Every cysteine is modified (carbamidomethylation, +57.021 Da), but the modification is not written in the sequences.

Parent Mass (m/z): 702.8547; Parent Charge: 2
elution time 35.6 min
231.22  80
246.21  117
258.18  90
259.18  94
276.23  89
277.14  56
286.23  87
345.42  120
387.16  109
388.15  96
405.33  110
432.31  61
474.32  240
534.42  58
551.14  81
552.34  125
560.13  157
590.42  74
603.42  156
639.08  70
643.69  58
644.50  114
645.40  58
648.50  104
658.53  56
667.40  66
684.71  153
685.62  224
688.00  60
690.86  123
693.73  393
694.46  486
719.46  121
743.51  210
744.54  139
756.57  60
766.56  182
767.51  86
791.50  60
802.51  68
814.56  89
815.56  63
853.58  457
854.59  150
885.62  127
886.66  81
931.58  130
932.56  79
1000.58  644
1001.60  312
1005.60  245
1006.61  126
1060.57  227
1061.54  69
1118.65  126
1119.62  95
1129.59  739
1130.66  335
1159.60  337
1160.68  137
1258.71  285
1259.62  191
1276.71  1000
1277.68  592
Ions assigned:
y2 +VK 246.21
y3 +V 345.42
y4 +E 474.32
y5 +E 603.42
y6 +Y 766.56
y7 +S 853.58
y8 +F 1000.58
y9 +E 1129.59
y10 +F 1276.71
y10++ 639.08
b2 +KF 276.23
b3 +E 405.33
b4 +F 552.34
b6 +SY 802.51
b7 +E 931.58
b8 +E 1060.57
b9 +V 1159.60
b10 +V 1258.71
b2-H2O 258.18
b2-NH3 259.18
b4-H2O 534.42
prec-H2O++ 693.73
y6 isotope 767.51
y7 isotope 854.59
b7 isotope 932.56
y8 isotope 1001.60
b8 isotope 1061.54
y9 isotope 1130.66
b9 isotope 1160.68
b10 isotope 1259.62
y10 isotope 1277.68
Match: KFEFSYEEVVK
Assignment confidence: secure, 99%
Competing matches: none in contention
Mods: none
Calculated mass: 1403.6973 Da
Protein match: Uncharacterized protein (Tb10.26.0600, Q389K5)
Organism: Trypanosoma brucei
Precursor neutral mass: 1403.695 Da
Residues whose order the peaks leave open: none

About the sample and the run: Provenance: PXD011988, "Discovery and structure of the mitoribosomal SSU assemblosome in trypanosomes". The biological material was derived from Trypanosoma brucei brucei TREU927. The sample: strain: TREU927; material: affinity-purified mitoribosomal small subunit assembly intermediate. Digestion of the proteins employed trypsin. Acquired on LTQ Orbitrap Elite. Low-resolution MS/MS; allow 0.5 m/z on fragment masses.